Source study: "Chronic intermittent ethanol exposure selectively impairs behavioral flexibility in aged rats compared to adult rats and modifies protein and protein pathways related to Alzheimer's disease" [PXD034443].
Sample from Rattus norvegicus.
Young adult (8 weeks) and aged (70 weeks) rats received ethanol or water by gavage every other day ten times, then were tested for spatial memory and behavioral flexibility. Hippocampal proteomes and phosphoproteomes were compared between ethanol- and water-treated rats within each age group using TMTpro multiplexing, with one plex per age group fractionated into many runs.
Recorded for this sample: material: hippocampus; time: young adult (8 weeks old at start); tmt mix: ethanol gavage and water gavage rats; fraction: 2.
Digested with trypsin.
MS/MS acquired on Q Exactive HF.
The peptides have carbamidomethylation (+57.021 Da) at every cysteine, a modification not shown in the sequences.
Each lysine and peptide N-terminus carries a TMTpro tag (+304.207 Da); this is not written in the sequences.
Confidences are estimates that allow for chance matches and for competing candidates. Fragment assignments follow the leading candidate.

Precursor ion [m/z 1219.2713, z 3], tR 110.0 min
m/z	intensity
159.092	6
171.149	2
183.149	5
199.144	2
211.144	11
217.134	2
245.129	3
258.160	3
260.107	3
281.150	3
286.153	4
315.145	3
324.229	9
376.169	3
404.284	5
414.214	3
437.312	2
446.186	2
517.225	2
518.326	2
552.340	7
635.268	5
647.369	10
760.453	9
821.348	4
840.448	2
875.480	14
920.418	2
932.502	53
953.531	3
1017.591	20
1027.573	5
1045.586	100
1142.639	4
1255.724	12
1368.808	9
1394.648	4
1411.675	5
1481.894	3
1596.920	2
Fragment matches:
y2 +VY	281.150
b1 +V	404.284
b2 +N	518.326
b3 +E	647.369
b4 +L	760.453
b5 +D	875.480
b6 +G	932.502
b7 +I	1045.586
b8 +P	1142.639
b9 +L	1255.724
b10 +I	1368.808
b11 +L	1481.894
b12 +D	1596.920
b7-H2O	1027.573
a7	1017.591
internal VV-CO	171.149
internal IP-CO	183.149
internal VV	199.144
internal IP	211.144
internal PF-CO	217.134
internal PF	245.129
internal WV-CO	258.160
internal MQ	260.107
internal WV	286.153
internal QW	315.145
internal IPL	324.229
internal PFM	376.169
internal QWV	414.214
internal IPLI	437.312
internal MQW	446.186
internal PLILD	552.340
internal PFMMQ	635.268
internal PFMMQW	821.348
immonium W	159.092
Likeliest peptide: VNELDGIPLILDSSNIDDNNPFMMQWVVY
Assignment confidence: 90%
Modified residues: only the fixed ones; Molecular formula: C158[13C]7H252N36[15N]2O51S2; Precursor error: +0.3 ppm; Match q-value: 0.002; Protein match: Ataxin-10 (Atxn10, Q9ER24); Residues: 392-420; Taxon: Rattus norvegicus; Measured neutral mass: 3654.792 Da; Specificity: one end was not made by the enzyme; Residues the ladder does not order: S13-V27, V28-Y29